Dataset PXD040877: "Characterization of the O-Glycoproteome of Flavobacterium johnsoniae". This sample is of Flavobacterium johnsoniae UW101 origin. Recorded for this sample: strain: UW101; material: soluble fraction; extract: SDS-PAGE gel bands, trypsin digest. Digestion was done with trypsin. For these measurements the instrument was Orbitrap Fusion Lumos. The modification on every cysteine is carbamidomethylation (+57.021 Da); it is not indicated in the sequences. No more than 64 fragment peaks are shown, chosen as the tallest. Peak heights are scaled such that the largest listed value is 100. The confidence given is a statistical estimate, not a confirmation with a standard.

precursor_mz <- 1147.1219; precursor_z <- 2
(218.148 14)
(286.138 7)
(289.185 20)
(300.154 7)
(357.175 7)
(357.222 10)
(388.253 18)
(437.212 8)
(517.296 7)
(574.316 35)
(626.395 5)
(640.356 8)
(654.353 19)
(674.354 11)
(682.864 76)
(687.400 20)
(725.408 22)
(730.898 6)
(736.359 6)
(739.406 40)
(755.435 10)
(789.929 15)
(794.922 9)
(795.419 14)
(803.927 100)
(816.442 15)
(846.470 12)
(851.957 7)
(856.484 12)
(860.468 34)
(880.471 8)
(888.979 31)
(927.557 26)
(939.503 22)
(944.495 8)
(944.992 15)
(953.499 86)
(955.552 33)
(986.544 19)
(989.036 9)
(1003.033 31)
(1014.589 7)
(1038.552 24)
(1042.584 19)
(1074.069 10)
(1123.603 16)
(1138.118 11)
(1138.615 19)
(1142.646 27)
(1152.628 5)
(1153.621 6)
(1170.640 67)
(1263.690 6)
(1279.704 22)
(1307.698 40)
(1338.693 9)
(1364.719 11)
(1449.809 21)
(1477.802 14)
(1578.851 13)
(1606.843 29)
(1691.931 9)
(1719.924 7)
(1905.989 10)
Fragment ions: y(2) = 218.15; y(3) = 289.19; y(4) = 388.25; y(5) = 517.30; y(6) = 574.32; y(7) = 687.40; y(8) = 816.44; y(10) = 986.54; y(11) = 1123.60; y(13) = 1338.69; b(3) = 357.22; b(7) = 755.44; b(8) = 856.48; b(9) = 955.55; b(10) = 1042.58; b(11) = 1170.64; b(12) = 1307.70; b(12)++ = 654.35; b(13) = 1364.72; b(13)++ = 682.86; b(14) = 1477.80; b(14)++ = 739.41; b(15) = 1606.84; b(15)++ = 803.93; b(16) = 1719.92; b(16)++ = 860.47; b(17)++ = 888.98; b(18) = 1905.99; b(18)++ = 953.50; b(19)++ = 1003.03; b(20)++ = 1038.55; b(21)++ = 1074.07; b(11)-H2O = 1152.63; b(11)-NH3 = 1153.62; b(13)-NH3++ = 674.35; b(14)-NH3++ = 730.90; b(15)-H2O++ = 794.92; b(15)-NH3++ = 795.42; b(16)-NH3++ = 851.96; b(17)-NH3++ = 880.47; b(18)-H2O++ = 944.50; b(18)-NH3++ = 944.99; a(9) = 927.56; a(10) = 1014.59; a(11) = 1142.65; a(12) = 1279.70; a(14) = 1449.81; a(15) = 1578.85; a(16) = 1691.93; prec-H2O++ = 1138.12; prec-NH3++ = 1138.62; internal GEV = 286.14; internal GIE = 300.15; internal GEVA = 357.18; internal HGIE = 437.21
Likeliest peptide: RLSPSLTTVSQHGIEIGEVAAK
P(correct): 0.99
Modified residues: none; Formula: C99H169N29O33; Calculated monoisotopic mass: 2292.2438 Da; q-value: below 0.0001; From protein: Transcriptional regulator, LacI family (Fjoh_1615, A5FJH4); Residues: 286-307; Measured neutral mass: 2292.229 Da